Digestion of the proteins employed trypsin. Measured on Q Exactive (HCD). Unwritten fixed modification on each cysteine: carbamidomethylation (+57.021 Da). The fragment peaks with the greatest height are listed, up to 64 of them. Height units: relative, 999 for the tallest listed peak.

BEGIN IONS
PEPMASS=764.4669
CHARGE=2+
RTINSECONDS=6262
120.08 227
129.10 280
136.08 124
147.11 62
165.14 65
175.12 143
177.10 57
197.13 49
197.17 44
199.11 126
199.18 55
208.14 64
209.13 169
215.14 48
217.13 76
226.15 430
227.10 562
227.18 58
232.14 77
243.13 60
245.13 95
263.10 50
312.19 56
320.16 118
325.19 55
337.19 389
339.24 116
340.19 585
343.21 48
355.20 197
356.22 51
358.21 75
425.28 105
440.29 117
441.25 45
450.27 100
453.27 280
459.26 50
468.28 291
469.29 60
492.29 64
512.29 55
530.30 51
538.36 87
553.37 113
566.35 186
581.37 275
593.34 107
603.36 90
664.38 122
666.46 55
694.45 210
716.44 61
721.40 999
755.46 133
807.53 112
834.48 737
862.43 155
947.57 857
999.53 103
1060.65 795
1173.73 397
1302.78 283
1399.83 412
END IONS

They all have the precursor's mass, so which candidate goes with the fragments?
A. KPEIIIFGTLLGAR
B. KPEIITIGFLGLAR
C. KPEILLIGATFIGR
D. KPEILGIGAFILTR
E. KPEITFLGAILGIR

The answer is KPEILLIGATFIGR, option C. Compare the matched b and y ions: 12 for A, 10 for B, 18 for C, 10 for D and 8 for E.

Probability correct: 99%
Interpreted peaks:
m/z 721.40: y7+
m/z 947.57: y9+
m/z 1060.65: y10+
m/z 834.48: y8+
m/z 340.19: int(PEI)
m/z 227.10: int(PE)
m/z 226.15: b2+
m/z 1399.83: y13+
m/z 1173.73: y11+
m/z 337.19: b3-H2O+
m/z 468.28: b4+
m/z 1302.78: y12+
m/z 453.27: int(PEIL)
m/z 581.37: b5+
m/z 120.08: Imm-F
m/z 694.45: b6+
m/z 355.20: b3+
m/z 566.35: int(PEILL)
m/z 209.13: b2-NH3+
m/z 175.12: y1+
m/z 755.46: parent-H2O++
m/z 199.11: int(PE-CO)
m/z 664.38: y6+
m/z 320.16: int(ATF)
m/z 440.29: a4+
m/z 553.37: a5+
m/z 807.53: b7+
m/z 593.34: y5+
m/z 450.27: b4-H2O+
m/z 232.14: y2+
m/z 492.29: y4+
m/z 208.14: b2-H2O+
m/z 243.13: int(EI)
m/z 227.18: int(IL)
m/z 666.46: a6+
m/z 199.18: int(IL-CO)
m/z 356.22: int(EIL)
m/z 215.14: int(EI-CO)